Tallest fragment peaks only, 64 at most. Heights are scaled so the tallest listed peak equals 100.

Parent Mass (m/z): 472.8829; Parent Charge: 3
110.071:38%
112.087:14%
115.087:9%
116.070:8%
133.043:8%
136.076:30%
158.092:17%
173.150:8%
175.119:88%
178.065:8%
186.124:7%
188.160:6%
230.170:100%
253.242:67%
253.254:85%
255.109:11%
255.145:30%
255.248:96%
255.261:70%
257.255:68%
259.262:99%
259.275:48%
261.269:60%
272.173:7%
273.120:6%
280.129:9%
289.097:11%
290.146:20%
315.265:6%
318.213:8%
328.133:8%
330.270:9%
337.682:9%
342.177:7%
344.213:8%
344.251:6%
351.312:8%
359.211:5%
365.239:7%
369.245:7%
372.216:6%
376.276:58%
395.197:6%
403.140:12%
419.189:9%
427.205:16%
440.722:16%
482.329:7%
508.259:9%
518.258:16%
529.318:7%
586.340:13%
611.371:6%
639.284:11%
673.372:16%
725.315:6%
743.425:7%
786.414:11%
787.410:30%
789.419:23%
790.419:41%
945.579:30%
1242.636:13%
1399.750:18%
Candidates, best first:
* C[+57.0215]QNVIYPDHDR [very strong, 99%]
Modifications: carbamidomethylation on C1 | Chemical formula: C59H89N19O20S | Backbone bonds with an ion: 6 of 10 | Protein match: Protein quiver (MGAL_10B041811, A0A8B6E6S8) | Measured neutral mass: 1415.627 Da
Annotated peaks: 110.071 = imm(H) | 112.087 = imm(R-NH3) | 133.043 = a1+ | 136.076 = imm(Y) | 158.092 = y1-NH3+ | 175.119 = y1+ | 273.120 = y2-NH3+ | 289.097 = b2+ | 290.146 = y2+ | 403.140 = b3+ | 427.205 = y3+ | 639.284 = y5+

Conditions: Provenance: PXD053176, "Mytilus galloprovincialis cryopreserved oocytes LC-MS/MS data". In terms of species, the sample is from Mytilus galloprovincialis. Sample details: material: oocytes; multiplexed conditions: seawater control, DMSO 1.5 M, ethylene glycol 1.5 M, each cryoprotectant with flash freezing or monitored slow freezing; fraction: 1. The protease here was trypsin. These spectra were measured on LTQ Orbitrap Elite.